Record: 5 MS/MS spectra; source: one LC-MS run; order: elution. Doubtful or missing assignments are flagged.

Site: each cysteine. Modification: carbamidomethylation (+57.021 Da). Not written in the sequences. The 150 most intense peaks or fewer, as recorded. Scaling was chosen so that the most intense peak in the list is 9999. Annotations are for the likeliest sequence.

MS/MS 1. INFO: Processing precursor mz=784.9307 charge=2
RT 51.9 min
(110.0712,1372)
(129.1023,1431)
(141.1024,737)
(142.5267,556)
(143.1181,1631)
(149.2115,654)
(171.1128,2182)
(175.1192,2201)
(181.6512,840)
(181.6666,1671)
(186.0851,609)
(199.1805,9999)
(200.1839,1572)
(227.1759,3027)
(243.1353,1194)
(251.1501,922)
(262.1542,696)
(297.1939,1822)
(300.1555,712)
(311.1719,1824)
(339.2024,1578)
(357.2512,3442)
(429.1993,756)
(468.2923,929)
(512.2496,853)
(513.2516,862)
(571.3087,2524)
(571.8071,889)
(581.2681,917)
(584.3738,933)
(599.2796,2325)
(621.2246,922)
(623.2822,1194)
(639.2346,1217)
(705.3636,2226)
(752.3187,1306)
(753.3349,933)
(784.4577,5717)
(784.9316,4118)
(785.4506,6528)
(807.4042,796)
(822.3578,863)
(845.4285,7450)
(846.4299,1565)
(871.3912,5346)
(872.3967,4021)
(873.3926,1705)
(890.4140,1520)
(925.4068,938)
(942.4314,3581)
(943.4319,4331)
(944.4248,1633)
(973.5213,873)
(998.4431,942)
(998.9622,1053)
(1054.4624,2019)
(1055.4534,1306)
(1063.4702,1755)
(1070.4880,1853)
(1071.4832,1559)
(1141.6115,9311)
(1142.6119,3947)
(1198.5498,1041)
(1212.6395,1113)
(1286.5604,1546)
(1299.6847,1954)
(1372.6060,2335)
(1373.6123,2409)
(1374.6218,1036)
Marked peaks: a2 143.1181, b2 171.1128, y1 175.1192, PAK internal 297.1939, b4-H2O 339.2024, y10²⁺ 571.3087, y10²⁺+i 571.8071, parent²⁺ 784.9316, y7 845.4285, y7+i 846.4299, y8 973.5213, y10 1141.6115, y10+i 1142.6119, y11 1212.6395, y12 1299.6847
Potential peptides:
1. AVVSAPAKPGTTWQR 99%
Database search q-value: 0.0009; Source protein: ATP-dependent Clp protease adapter protein ClpS (clpS, P9WPC1); Species: Mycobacterium tuberculosis; Residues whose order the peaks leave open: A1-V2, P6-A7, P9-Q14
Another precursor seems to contribute: LLEGEDAHLSSQQASGQSYSSR, charge 3, m/z 784.04; its peaks: b2 227.1759, y4 512.2496, y5 599.2796, y8 871.3912, y9 942.4314, y10 1070.4880, y11 1198.5498, y13 1372.6060

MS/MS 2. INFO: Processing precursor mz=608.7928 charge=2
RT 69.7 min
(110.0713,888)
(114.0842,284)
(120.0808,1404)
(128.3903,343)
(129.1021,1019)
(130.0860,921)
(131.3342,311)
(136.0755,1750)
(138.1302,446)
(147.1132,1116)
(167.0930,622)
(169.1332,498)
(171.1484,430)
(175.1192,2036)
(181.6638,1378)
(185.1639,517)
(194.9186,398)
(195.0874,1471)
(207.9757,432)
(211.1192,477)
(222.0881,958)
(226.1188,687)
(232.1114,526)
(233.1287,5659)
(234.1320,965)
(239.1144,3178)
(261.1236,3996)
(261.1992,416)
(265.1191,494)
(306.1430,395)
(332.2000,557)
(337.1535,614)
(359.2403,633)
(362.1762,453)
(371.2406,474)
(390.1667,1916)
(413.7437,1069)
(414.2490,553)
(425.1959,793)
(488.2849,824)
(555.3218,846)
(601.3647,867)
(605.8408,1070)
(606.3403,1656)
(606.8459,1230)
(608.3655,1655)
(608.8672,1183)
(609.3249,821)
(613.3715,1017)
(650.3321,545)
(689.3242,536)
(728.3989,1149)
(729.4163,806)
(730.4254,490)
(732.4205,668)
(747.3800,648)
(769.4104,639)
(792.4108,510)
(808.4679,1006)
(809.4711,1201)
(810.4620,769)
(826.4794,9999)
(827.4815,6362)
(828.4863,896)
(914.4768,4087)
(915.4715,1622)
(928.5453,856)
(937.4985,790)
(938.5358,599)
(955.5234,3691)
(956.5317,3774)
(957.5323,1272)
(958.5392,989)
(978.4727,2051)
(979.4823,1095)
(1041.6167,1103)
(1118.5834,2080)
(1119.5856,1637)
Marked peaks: imm. H 110.0713, y1 175.1192, a2 211.1192, b2 239.1144, b3 425.1959, y6-CH4SO 728.3989, y7-CH4SO 914.4768, y7 978.4727, y7+i 979.4823
Potential peptides:
1. THWDM[Oxidation]LLER 85%
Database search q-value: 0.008; Source protein: RNA polymerase-binding protein RbpA (rbpA, P9WHJ5); Species: Mycobacterium tuberculosis; Residues whose order the peaks leave open: T1-H2, D4-E8

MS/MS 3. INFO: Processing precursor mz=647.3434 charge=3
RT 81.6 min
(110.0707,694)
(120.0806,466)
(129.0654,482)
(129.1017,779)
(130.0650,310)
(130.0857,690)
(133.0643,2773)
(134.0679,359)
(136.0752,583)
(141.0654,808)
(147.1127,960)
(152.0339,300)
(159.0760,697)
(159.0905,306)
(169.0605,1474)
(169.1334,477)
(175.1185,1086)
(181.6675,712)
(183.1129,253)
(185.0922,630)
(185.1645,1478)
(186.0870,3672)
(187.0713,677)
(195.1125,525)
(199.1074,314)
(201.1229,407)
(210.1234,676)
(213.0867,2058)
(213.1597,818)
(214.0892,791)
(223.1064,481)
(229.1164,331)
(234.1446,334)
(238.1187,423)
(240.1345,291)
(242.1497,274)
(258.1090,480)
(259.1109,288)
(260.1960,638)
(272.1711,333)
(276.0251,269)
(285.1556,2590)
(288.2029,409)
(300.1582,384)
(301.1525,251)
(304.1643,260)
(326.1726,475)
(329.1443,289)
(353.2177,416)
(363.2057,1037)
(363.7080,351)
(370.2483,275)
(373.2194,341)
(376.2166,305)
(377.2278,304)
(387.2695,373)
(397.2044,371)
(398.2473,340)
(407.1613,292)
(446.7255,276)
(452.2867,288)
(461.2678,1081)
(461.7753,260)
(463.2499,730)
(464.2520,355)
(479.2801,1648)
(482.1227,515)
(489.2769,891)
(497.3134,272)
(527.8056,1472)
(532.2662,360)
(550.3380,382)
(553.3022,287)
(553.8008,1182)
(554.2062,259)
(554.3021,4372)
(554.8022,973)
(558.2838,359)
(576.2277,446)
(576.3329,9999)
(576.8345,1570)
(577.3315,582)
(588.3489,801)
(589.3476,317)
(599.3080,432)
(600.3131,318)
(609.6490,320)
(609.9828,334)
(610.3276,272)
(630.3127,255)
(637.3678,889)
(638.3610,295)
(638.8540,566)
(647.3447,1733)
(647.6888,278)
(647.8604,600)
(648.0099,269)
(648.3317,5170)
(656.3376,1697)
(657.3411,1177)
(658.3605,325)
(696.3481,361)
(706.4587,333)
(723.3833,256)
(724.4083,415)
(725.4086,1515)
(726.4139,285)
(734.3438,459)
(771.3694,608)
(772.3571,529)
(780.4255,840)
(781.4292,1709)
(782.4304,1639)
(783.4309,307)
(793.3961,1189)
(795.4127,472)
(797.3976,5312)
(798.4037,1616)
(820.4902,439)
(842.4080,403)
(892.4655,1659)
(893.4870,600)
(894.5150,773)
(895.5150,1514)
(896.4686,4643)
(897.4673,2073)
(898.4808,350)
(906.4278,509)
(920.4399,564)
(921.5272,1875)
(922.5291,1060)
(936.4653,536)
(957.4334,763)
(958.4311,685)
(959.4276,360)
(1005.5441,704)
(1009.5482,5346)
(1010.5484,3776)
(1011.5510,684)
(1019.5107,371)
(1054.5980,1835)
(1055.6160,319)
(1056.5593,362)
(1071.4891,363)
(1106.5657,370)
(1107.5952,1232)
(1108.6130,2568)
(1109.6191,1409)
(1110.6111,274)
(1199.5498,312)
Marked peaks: imm. H 110.0707, imm. W 159.0905, y1 175.1185, y6²⁺ 363.2057, y6²⁺+i 363.7080, y8²⁺ 461.2678, y4 489.2769, y5 588.3489, y5+i 589.3476, b11-H2O²⁺ 599.3080, y16³⁺ 609.6490, y16³⁺+i 609.9828, parent³⁺ 647.3447, y6 725.4086, y6+i 726.4139, b7 734.3438, b8 920.4399, y8 921.5272, y8+i 922.5291, b9 1019.5107
Potential peptides:
1. LPGHDVDWVPVHVTVNR 90%
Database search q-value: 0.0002; Residues whose order the peaks leave open: P2-D7, P10-V11, T14-N16
Another precursor seems to contribute: GEPDLGFISAASK, charge 2, m/z 646.33; its peaks: y1 147.1127, b2 187.0713, y2 234.1446, y4 376.2166, y5 463.2499, y6 576.3329, y8 780.4255

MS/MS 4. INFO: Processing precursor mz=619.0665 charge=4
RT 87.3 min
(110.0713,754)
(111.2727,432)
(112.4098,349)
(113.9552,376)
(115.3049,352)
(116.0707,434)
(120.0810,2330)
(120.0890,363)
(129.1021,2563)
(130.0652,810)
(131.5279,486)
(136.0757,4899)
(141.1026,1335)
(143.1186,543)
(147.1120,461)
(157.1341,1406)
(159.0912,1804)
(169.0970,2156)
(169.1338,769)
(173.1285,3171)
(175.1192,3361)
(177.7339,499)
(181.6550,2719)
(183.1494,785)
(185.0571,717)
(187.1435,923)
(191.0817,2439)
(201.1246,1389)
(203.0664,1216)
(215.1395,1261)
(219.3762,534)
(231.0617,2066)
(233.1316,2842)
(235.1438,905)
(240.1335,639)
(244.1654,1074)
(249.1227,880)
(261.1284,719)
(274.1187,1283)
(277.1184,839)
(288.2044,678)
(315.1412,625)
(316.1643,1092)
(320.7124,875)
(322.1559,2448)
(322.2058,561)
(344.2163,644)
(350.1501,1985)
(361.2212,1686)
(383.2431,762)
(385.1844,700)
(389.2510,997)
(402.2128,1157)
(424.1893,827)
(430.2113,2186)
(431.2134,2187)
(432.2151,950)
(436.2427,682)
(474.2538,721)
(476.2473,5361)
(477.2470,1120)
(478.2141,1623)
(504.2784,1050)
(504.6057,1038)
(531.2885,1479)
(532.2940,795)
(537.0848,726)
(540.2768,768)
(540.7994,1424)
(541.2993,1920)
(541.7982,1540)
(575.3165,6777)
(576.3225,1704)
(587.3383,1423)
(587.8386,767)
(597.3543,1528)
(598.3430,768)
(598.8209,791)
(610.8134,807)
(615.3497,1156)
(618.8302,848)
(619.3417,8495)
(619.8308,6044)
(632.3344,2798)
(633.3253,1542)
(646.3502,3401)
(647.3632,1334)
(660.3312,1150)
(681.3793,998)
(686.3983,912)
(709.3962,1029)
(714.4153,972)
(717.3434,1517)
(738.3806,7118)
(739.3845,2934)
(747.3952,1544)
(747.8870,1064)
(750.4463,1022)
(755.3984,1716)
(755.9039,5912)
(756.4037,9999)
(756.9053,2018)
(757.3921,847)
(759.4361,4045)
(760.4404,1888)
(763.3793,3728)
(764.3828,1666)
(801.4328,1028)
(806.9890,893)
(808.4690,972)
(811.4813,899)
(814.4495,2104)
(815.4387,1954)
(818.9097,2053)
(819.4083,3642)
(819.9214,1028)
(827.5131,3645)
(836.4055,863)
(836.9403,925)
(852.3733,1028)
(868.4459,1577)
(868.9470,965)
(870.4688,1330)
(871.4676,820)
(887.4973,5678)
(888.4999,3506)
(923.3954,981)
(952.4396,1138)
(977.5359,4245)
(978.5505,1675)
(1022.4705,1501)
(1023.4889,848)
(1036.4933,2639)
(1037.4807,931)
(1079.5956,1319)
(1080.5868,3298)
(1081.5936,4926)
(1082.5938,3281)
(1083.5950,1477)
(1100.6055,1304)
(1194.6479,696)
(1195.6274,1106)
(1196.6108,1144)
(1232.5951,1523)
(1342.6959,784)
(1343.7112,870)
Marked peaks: imm. F 120.0810, imm. Y 136.0757, y1 175.1192, a2 249.1227, b2 277.1184, y3 361.2212, y4 476.2473, y4+i 477.2470, y5 575.3165, y5+i 576.3225, b5 615.3497, b12²⁺ 681.3793, b6 714.4153, y6 738.3806, y6+i 739.3845, b14²⁺ 818.9097, b14²⁺+i 819.4083, b15²⁺ 868.4459, b15²⁺+i 868.9470
Potential peptides:
1. FEKPIVAGDKLYCDVYVDSVR 99%
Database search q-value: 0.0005; Source protein: UPF0336 protein Rv0635 (Rv0635, P9WFK1); Species: Mycobacterium tuberculosis; Residues whose order the peaks leave open: F1-E2, K3-I5, A7-Y12, C13-D14, S19-V20

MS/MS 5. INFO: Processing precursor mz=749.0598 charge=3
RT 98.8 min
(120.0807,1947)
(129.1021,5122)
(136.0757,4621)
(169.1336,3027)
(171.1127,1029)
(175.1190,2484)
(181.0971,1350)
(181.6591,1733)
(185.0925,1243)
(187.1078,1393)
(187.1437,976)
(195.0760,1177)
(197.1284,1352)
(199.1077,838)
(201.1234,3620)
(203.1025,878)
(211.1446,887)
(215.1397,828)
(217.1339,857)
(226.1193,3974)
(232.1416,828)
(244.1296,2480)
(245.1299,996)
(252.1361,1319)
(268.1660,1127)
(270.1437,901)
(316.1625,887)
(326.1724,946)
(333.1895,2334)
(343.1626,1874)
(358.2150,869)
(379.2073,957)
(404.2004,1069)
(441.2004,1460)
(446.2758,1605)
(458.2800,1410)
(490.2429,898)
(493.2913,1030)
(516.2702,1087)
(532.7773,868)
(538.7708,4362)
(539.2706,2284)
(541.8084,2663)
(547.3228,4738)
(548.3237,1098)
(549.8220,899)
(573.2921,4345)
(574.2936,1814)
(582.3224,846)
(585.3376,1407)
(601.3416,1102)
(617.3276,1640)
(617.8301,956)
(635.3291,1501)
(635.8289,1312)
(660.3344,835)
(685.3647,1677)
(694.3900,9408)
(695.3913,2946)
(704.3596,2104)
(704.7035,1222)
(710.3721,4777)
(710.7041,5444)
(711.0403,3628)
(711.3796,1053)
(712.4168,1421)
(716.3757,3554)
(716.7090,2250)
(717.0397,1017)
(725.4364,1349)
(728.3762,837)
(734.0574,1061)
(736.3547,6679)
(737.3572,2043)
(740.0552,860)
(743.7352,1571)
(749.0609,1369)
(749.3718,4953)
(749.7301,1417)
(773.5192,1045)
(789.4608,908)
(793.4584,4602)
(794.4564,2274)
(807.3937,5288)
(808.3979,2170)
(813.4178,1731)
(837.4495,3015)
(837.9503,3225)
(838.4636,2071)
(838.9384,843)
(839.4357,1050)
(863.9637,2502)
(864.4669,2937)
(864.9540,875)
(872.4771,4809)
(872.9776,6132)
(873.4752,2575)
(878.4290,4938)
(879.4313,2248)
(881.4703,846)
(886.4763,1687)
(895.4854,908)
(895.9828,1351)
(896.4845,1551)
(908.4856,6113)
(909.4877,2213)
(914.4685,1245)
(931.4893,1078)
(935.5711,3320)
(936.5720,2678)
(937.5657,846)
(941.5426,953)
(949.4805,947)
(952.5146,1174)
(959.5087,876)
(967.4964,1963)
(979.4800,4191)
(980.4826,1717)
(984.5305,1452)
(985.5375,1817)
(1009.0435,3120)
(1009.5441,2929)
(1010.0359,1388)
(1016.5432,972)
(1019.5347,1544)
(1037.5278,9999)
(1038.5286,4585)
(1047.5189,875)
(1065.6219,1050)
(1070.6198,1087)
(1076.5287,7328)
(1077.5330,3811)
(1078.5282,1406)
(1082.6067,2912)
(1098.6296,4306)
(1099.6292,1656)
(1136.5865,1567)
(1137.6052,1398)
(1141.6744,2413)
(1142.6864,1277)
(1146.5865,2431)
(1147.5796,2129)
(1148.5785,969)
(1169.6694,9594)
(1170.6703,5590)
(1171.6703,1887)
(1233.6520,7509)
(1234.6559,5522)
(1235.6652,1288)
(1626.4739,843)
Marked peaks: y1 175.1190, b2 201.1234, y2-NH3 245.1299, b9²⁺ 493.2913, y10²⁺ 538.7708, y10²⁺+i 539.2706, b10²⁺ 541.8084, b11²⁺ 585.3376, parent³⁺ 749.0609, b8 872.4771, b8+i 873.4752, y10 1076.5287, y10+i 1077.5330, y10+2i 1078.5282, b10 1082.6067, b11 1169.6694, b11+i 1170.6703, b11+2i 1171.6703
Potential peptides:
1. SIDIIRSSLPSGMSLSHTTSR 40%
Another precursor seems to contribute: DLNLLRPIYAPTAAYGHFGR, charge 3, m/z 749.07; its peaks: y2 232.1416, b3 343.1626, y3 379.2073, y4 516.2702, y5 573.2921, b6 725.4364, y6 736.3547, y7 807.3937, y8 878.4290, b8 935.5711, y9 979.4800, b9 1098.6296

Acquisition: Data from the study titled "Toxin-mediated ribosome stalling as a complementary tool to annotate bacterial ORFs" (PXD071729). In terms of species, the sample is from Mycobacterium tuberculosis H37Rv. The digest was prepared with trypsin. Acquired on Orbitrap Eclipse.